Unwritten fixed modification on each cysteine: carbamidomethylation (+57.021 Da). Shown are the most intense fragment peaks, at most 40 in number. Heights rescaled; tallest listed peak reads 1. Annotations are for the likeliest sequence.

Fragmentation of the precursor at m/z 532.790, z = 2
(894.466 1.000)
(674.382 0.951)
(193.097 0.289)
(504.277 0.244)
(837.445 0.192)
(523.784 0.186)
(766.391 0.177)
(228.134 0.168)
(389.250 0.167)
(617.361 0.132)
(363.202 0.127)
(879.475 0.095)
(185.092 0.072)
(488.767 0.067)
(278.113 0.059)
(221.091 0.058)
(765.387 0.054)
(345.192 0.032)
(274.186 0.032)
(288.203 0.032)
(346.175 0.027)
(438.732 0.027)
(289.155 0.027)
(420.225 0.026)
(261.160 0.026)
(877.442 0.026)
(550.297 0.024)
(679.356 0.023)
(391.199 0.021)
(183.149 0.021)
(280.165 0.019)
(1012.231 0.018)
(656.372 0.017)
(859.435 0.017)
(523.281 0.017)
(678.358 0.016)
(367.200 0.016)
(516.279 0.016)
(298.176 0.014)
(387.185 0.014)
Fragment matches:
193.097 int. GY-CO
221.091 int. GY
228.134 b3
278.113 int. GYG
288.203 y2
363.202 a4
387.185 int. GIDT
389.250 y3
391.199 b4
438.732 y8-H2O²⁺
504.277 y4
523.784 prec-H2O²⁺
617.361 y5
656.372 y6-H2O
674.382 y6
837.445 y7
877.442 y8-NH3
894.466 y8
Putative IDs:
- GLGYGIDTIR: 99%
Mods: none
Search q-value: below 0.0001
Source protein: 2-oxoisovalerate dehydrogenase subunit alpha (CTHT_0043530, G0S8V2)
Position in protein: 299-308
Protein's organism: Chaetomium thermophilum

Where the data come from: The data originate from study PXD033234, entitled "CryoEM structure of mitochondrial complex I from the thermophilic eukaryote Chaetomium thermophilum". Species of origin: Thermochaetoides thermophila. Experimental condition: material: purified mitochondrial complex I. The enzyme used for digestion was trypsin. Fragment spectra were generated by HCD and measured on Orbitrap Fusion Lumos.